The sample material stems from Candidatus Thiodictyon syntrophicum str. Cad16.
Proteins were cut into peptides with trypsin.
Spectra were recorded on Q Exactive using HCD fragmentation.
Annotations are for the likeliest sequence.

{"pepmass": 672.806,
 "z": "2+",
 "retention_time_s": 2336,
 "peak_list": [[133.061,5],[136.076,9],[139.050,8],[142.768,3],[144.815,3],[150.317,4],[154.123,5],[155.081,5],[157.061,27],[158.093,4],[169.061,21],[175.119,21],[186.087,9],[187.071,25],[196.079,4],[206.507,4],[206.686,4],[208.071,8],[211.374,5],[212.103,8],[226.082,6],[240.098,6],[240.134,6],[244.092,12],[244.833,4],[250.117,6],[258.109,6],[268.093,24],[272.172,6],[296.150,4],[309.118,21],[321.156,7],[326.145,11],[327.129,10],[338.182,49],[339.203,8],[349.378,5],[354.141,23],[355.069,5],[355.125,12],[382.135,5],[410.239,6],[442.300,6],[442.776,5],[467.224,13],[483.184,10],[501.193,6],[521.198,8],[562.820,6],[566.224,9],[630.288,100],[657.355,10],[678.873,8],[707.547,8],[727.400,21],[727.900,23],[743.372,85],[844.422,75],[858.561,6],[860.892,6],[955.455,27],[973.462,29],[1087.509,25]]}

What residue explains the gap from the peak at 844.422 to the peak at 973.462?
Subtraction gives 129.040, which matches the residue mass of glutamate (E) (129.043).

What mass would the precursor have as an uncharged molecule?
Using (m/z − 1.00728) × 2, the mass is 1343.597 Da.

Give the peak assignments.
y1	175.119
y2	338.182
y3	467.224
y4	630.288
y5	743.372
y6	844.422
y7	973.462
y8	1087.509
b2	187.071
b3	258.109
b5	501.193
y1-NH3	158.093
y2-NH3	321.156
y7-H2O	955.455
b2-H2O	169.061
b3-H2O	240.098
b4-H2O	354.141
b4-NH3	355.125
b5-H2O	483.184
int. AN	186.087
int. NE-H2O	226.082
int. NE	244.092
imm Y	136.076

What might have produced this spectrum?
EGANETIYEYR
Confidence in the match: 99%
Competing matches: none

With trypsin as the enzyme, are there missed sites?
Missed sites: 0.

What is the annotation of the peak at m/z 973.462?
m/z 973.462 is identified as y7, representing the last 7 residues (ETIYEYR), charge 1+.

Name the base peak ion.
Ion: y4. m/z: 630.288. Corresponds to the last 4 residues (YEYR), charge 1+.

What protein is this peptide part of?
DUF2782 domain-containing protein (THSYN_04765, A0A2K8U5L6), residues 62 to 72.